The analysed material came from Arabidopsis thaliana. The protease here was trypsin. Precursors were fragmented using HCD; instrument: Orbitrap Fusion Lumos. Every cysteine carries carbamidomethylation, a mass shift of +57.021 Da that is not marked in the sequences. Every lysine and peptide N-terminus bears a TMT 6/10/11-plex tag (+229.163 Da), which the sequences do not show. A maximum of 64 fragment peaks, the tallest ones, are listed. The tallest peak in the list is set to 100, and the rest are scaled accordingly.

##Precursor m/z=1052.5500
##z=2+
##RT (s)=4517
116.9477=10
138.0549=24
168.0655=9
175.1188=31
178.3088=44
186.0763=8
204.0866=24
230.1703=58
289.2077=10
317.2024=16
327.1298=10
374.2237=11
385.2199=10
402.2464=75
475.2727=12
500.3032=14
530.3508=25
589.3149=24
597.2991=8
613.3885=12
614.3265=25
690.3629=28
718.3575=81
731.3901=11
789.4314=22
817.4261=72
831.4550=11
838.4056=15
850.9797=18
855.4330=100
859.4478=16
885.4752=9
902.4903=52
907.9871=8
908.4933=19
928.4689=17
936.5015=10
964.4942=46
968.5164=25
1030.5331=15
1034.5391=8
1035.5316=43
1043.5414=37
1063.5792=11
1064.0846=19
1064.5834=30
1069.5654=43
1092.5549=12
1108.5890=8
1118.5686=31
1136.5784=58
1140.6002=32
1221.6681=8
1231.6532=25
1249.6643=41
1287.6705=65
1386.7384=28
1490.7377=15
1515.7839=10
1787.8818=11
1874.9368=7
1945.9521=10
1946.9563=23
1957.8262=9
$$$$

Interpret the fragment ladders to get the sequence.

In neutral form, the 2+ precursor at m/z 1052.5500 has a mass of 2103.085 Da.

y fragments, read from the C-terminus, starting with one water and one proton (19.018):
y1 175.1188: +156.1010 = R
y3 402.2464: +227.1276 = a gap that could be A + R, or L/I + N, or Q + V
y5 614.3265: +212.0801 = a gap that could be D + P
y(n) 855.4330: +241.1065 = a stretch that the mass alone does not identify
y(n) 968.5164: +113.0834 = L/I
y(n) 1069.5654: +101.0490 = T
y(n) 1140.6002: +71.0348 = A
y(n) 1287.6705: +147.0703 = F
y(n) 1386.7384: +99.0679 = V
y(n) 1515.7839: +129.0455 = E
y(n) 1787.8818: +272.0979 = a stretch that the mass alone does not identify
Taking the last y ion from MH+ leaves 316.21 = S with the terminal +229.16

b ions, from the N-terminus, starting at a proton (1.007):
b1 317.2024: +316.1951 = S with the terminal +229.16
b2 374.2237: +57.0213 = G
b3 475.2727: +101.0490 = T
b4 589.3149: +114.0422 = N
b5 718.3575: +129.0426 = E
b6 817.4261: +99.0686 = V
b7 964.4942: +147.0681 = F
b8 1035.5316: +71.0374 = A
b9 1136.5784: +101.0468 = T
b10 1249.6643: +113.0859 = L/I

These singly charged ions give only part of the sequence: SGTNEVFATL<241.1065><212.0801><227.1276>R. L = Leu or Ile.

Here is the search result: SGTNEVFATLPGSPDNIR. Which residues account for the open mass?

241.1065: PGS, 241.106 by calculation
212.0801: PD, 212.080 by calculation
227.1276: NI, 227.127 by calculation
Peptide mass: 2103.080 Da (calculated).

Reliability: almost certain
Assigned peaks: 175.1188 is y1; 230.1703 is intact tag; 289.2077 is a1; 317.2024 is b1; 327.1298 is int PDN; 374.2237 is b2; 385.2199 is y3-NH3; 402.2464 is y3; 475.2727 is b3; 589.3149 is b4; 597.2991 is y5-NH3; 614.3265 is y5; 690.3629 is a5; 718.3575 is b5; 789.4314 is a6; 817.4261 is b6; 838.4056 is y8-NH3; 855.4330 is y8; 936.5015 is a7; 964.4942 is b7; 968.5164 is y9; 1035.5316 is b8; 1043.5414 is parent-H2O(2+); 1069.5654 is y10; 1108.5890 is a9; 1118.5686 is b9-H2O; 1136.5784 is b9; 1140.6002 is y11; 1221.6681 is a10; 1231.6532 is b10-H2O; 1249.6643 is b10; 1287.6705 is y12; 1386.7384 is y13; 1515.7839 is y14; 1787.8818 is y17